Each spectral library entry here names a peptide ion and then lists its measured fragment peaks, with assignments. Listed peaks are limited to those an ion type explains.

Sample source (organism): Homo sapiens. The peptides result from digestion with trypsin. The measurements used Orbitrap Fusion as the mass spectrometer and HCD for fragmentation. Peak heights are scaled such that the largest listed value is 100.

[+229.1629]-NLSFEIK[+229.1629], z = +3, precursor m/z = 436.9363
> 120.081 100 = imm F
> 230.170 36 = cleaved tag
> 249.123 5 = int. FE-CO
> 277.118 4 = int. FE
> 316.217 5 = a1
> 344.212 44 = b1
> 359.245 2 = y1-NH3
> 376.275 97 = y1
> 429.303 15 = a2
> 457.297 37 = b2
> 489.359 47 = y2
> 516.331 8 = a3
> 526.318 31 = b3-H2O
> 544.329 55 = b3
> 600.393 10 = y3-H2O
> 618.398 14 = y3
> 673.393 7 = b4-H2O
> 691.398 14 = b4
> 765.468 4 = y4
> 792.444 5 = a5
> 820.444 10 = b5
Confidence: firm, 99%

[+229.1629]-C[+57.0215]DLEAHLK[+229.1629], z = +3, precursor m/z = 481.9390
> 133.042 8 = imm C(cam)
> 181.108 6 = int. AH-CO
> 209.103 12 = int. AH
> 223.154 10 = int. HL-CO
> 230.170 85 = cleaved tag
> 251.151 8 = int. HL
> 313.712 22 = y3(2+)
> 322.187 4 = int. AHL
> 376.275 99 = y1
> 390.200 9 = b1
> 478.231 5 = b6(2+)
> 489.359 100 = y2
> 505.227 58 = b2
> 590.320 5 = a3
> 618.308 32 = b3
> 626.417 15 = y3
> 697.455 8 = y4
> 747.352 80 = b4
> 818.389 42 = b5
Confidence: firm, 99%

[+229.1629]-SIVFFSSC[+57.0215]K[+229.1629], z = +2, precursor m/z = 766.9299
> 120.080 4 = imm F
> 230.170 100 = cleaved tag
> 289.207 9 = a1
> 317.201 37 = b1
> 376.276 21 = y1
> 402.291 15 = a2
> 430.285 32 = b2
> 501.359 6 = a3
> 529.354 33 = b3
> 536.304 10 = y2
> 623.336 13 = y3
> 676.422 23 = b4
> 710.363 16 = y4
> 757.921 4 = parent-H2O(2+)
> 823.488 11 = b5
> 857.444 14 = y5
> 910.530 7 = b6
> 1004.508 29 = y6
> 1103.566 10 = y7
Confidence: firm, 99%